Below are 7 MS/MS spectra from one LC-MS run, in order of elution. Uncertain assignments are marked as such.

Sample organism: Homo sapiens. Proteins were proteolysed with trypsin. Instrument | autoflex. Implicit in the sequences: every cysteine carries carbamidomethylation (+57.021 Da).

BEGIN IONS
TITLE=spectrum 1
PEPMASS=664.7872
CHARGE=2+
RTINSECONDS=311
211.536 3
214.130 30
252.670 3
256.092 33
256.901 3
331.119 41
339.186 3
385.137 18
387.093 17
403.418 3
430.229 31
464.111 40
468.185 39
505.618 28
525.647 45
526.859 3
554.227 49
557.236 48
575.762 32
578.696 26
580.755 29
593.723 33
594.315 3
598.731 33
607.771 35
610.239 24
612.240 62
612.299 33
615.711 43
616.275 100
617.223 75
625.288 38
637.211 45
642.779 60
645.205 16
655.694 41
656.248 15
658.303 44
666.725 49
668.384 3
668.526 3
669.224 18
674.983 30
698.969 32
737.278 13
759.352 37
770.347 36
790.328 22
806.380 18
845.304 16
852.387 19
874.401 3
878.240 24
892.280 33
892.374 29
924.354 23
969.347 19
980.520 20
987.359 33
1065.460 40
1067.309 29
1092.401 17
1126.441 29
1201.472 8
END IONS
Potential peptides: unknown
Observed mass: 1327.560 Da

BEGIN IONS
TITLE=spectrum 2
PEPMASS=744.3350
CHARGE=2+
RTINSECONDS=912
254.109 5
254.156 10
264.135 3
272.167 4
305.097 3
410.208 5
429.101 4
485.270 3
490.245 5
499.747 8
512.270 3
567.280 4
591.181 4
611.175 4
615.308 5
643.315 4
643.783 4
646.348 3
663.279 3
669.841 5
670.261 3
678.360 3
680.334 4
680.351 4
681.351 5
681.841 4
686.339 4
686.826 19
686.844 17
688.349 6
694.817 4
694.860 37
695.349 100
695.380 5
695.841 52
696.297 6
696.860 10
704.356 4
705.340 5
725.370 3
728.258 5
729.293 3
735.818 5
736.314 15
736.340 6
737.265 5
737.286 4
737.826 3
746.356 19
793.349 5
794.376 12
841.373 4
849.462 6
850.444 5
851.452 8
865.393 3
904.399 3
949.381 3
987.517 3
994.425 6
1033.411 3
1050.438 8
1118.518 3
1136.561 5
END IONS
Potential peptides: no reliable match
Observed mass: 1486.655 Da

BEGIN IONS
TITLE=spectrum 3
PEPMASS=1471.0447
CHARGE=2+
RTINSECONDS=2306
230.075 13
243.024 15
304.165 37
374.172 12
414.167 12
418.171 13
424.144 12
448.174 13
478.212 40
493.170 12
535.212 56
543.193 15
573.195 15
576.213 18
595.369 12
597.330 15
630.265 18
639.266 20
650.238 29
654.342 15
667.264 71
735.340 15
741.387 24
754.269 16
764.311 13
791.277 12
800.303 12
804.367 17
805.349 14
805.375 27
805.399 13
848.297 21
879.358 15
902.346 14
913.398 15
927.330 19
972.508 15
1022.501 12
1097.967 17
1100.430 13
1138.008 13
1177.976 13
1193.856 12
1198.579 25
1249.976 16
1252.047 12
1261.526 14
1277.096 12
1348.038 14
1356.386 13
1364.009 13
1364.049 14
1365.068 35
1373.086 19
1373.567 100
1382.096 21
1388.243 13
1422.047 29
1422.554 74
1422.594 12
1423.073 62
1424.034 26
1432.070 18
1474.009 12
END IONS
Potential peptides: unassigned
Observed mass: 2940.075 Da

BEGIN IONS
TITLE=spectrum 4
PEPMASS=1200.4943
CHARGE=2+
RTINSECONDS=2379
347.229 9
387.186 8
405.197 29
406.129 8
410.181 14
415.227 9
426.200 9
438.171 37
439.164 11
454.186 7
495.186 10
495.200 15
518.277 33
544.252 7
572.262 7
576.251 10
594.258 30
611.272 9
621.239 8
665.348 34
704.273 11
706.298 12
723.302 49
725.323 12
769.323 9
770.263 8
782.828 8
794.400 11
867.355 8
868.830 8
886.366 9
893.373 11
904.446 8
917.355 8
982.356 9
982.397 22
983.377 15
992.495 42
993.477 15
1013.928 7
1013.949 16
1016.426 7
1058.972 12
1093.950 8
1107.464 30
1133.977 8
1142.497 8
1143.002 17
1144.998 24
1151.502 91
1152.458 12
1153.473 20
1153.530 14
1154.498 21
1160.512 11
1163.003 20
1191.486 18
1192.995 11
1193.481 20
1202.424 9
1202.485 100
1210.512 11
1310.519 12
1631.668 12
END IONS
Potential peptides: none found
Observed mass: 2398.974 Da

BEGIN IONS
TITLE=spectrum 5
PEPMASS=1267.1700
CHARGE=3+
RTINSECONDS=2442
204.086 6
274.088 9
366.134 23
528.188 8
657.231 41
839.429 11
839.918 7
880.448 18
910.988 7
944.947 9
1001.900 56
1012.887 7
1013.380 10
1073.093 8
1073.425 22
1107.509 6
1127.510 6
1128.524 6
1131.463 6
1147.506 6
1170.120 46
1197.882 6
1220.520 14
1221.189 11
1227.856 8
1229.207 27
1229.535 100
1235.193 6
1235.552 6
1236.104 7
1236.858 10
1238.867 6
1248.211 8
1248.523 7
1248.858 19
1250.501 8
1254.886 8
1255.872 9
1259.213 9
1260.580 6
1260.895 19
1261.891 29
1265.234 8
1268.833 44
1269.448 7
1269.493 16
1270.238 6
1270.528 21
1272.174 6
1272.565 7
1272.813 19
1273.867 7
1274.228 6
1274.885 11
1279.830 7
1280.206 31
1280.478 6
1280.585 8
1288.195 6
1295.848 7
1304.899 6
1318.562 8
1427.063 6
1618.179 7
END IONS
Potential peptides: unknown
Observed mass: 3798.488 Da

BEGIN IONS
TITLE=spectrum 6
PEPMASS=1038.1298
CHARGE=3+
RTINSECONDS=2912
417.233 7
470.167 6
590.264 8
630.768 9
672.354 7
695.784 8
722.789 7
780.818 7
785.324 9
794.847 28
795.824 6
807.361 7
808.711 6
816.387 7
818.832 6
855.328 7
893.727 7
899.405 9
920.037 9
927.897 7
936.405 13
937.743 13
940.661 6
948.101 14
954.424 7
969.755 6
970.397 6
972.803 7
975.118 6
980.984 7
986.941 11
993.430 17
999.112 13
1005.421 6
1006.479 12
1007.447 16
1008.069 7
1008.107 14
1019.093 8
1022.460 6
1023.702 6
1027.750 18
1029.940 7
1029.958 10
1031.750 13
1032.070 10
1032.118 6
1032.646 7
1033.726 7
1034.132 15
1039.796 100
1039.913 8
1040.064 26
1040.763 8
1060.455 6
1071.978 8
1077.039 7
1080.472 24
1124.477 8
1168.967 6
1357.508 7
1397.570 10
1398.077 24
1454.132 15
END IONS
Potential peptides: no confident match
Observed mass: 3111.368 Da

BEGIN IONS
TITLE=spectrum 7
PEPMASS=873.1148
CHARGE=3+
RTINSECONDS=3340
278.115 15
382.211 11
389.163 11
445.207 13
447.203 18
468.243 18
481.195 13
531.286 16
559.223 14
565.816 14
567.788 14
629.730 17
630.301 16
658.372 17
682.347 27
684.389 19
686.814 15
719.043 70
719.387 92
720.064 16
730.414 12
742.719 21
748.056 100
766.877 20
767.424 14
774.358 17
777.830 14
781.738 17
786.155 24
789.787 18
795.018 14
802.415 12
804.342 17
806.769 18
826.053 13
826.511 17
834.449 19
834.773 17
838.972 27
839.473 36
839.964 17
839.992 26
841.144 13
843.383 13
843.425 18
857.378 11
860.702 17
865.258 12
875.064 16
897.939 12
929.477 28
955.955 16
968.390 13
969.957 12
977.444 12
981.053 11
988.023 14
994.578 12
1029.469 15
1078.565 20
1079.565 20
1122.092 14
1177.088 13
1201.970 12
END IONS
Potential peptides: {"EFVS(ph)PSLTPPPAIAHPALPTIPER": "less likely, 25%", "EFVSPSLT(ph)PPPAIAHPALPTIPER": "less likely, 15%"}
Observed mass: 2616.323 Da
Peak identities, taking the likeliest candidate:
445.207 → b4-H3PO4
565.816 → y10^2
684.389 → y13-H2O^2
748.056 → y21^3
838.972 → y16^2
839.473 → y16^2 M+1
843.425 → b8-H3PO4
981.053 → y19-NH3^2